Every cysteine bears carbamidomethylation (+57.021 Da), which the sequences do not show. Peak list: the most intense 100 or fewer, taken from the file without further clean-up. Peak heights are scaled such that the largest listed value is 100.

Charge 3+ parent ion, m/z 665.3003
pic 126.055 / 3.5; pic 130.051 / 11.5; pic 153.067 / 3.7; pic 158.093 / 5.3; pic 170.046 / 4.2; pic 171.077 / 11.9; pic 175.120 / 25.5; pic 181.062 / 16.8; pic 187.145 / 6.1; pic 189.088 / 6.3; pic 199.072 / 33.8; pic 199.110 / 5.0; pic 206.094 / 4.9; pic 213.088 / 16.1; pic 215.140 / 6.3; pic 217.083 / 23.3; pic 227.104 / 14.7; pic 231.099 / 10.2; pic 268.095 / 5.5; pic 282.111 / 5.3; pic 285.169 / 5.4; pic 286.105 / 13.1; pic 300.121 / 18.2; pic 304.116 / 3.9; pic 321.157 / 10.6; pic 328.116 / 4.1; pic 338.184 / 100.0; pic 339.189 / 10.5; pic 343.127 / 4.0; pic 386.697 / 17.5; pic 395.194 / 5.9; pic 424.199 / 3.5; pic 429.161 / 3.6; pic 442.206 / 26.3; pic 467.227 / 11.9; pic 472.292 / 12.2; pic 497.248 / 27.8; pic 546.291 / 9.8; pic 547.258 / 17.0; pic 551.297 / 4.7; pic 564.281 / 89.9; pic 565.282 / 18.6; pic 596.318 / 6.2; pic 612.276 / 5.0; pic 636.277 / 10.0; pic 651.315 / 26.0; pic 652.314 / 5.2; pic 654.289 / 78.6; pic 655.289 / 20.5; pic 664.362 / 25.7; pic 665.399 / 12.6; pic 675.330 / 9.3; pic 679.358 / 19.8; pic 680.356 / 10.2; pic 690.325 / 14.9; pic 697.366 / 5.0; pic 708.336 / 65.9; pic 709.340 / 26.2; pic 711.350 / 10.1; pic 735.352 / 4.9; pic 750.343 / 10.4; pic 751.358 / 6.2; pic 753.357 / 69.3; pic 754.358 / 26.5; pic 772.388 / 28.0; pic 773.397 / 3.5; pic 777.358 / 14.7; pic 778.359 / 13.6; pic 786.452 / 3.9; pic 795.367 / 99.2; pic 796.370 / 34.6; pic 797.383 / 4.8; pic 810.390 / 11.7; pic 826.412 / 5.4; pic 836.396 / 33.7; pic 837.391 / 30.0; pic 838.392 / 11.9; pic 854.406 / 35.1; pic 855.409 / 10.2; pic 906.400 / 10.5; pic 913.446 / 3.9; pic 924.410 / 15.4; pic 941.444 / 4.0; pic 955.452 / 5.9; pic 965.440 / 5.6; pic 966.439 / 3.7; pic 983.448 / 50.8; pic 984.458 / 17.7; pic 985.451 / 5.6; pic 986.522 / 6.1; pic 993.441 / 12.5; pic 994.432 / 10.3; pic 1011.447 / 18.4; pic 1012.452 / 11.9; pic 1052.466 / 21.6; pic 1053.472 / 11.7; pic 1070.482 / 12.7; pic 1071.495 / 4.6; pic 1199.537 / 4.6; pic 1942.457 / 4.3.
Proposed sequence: [Acetyl]-DGARPDVTESESGSPEYR
Confidence in the match: 99%
Elemental formula: C81H124N24O35
Precursor error: +6.5 ppm
Bonds covered: 14 of 17
Observed mass: 1992.879 Da
Residues whose order the peaks leave open: D1-A3, P5-D6
Peak labels:
y2: 338.184
y7: 795.367
y4: 564.281
b6: 654.289
b7: 753.357
y6: 708.336
b9: 983.448
b8: 854.406
y7 iso1: 796.370
int ES-H2O: 199.072
b8-H2O: 836.396
b7 iso1: 754.358
b4: 442.206
y6 iso1: 709.340
y5: 651.315
y1: 175.120
int ES: 217.083
b10-H2O: 1052.466
b6 iso1: 655.289
y4 iso1: 565.282
y9: 1011.447
b9 iso1: 984.458
y4-NH3: 547.258
int PD: 213.088
y8: 924.410
y6-H2O: 690.325
y7-H2O: 777.358
int PE: 227.104
y7-H2O iso1: 778.359
b3: 286.105
b10: 1070.482
y9-H2O: 993.441
y9 iso1: 1012.452
y3: 467.227
b10-H2O iso1: 1053.472
a1: 130.051
y2-NH3: 321.157
y2 iso1: 339.189
y8-H2O: 906.400
int TE: 231.099
b8 iso1: 855.409
b6-H2O: 636.277
int ES-CO: 189.088
a9: 955.452
b9-H2O: 965.440
b3-H2O: 268.095
int GAR: 285.169
a8: 826.412
y1-NH3: 158.093
y5 iso1: 652.314
int PE-CO: 199.110
b7-H2O: 735.352
int SES: 304.116
b9-H2O iso1: 966.439
b4-H2O: 424.199

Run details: Organism(s): Homo sapiens. Proteolysis was carried out with trypsin. Peptides were fragmented with HCD.